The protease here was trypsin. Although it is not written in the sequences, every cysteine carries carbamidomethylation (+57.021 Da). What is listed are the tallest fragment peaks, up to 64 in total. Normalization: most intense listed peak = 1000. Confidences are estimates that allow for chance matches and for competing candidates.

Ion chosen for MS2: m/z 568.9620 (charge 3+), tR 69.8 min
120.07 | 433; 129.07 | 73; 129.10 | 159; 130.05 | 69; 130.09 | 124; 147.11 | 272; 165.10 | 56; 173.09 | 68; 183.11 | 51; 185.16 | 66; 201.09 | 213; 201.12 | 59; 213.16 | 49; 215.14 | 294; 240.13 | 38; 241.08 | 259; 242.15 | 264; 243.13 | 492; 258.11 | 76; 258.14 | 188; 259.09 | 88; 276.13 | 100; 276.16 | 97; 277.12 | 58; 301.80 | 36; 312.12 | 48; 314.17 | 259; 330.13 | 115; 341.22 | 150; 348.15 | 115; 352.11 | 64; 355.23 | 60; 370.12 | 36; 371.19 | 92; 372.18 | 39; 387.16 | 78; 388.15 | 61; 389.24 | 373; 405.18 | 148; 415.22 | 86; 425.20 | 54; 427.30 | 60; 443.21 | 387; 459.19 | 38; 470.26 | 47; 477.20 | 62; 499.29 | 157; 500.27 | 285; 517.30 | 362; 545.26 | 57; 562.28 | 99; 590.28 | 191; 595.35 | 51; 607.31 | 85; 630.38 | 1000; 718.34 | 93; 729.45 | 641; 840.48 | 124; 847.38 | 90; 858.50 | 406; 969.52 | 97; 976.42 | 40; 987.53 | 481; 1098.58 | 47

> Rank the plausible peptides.
LEAEFQEEVLQLEK
Confidence in the match: 0.99
Other candidates: none in contention

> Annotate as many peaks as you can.
129.10 [y1-H2O] | 130.09 [y1-NH3] | 147.11 [y1] | 173.09 [int(EA-CO)] | 185.16 [int(VL-CO)] | 201.09 [int(EA)] | 213.16 [int(VL)] | 215.14 [a2] | 241.08 [int(EE-H2O)] | 242.15 [int(LQ)] | 243.13 [b2] | 258.11 [int(QE)] | 258.14 [y2-H2O] | 259.09 [int(EE)] | 276.13 [int(FQ)] | 276.16 [y2] | 277.12 [int(EF)] | 312.12 [int(EAE-H2O)] | 314.17 [b3] | 330.13 [int(EAE)] | 341.22 [int(VLQ)] | 348.15 [int(AEF)] | 355.23 [int(LQL)] | 371.19 [int(QLE)] | 389.24 [y3] | 405.18 [int(EFQ)] | 415.22 [a4] | 425.20 [b4-H2O] | 443.21 [b4] | 470.26 [int(EVLQ)] | 477.20 [int(EAEF)] | 499.29 [y4-H2O] | 500.27 [y4-NH3] | 517.30 [y4] | 562.28 [a5] | 590.28 [b5] | 630.38 [y5] | 718.34 [b6] | 729.45 [y6] | 840.48 [y7-H2O] | 847.38 [b7] | 858.50 [y7] | 969.52 [y8-H2O] | 976.42 [b8] | 987.53 [y8] | 1098.58 [y9-NH3]

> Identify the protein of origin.
Nucleosome assembly protein (SMACR_04506, A0A8S9A309), residues 206 to 219.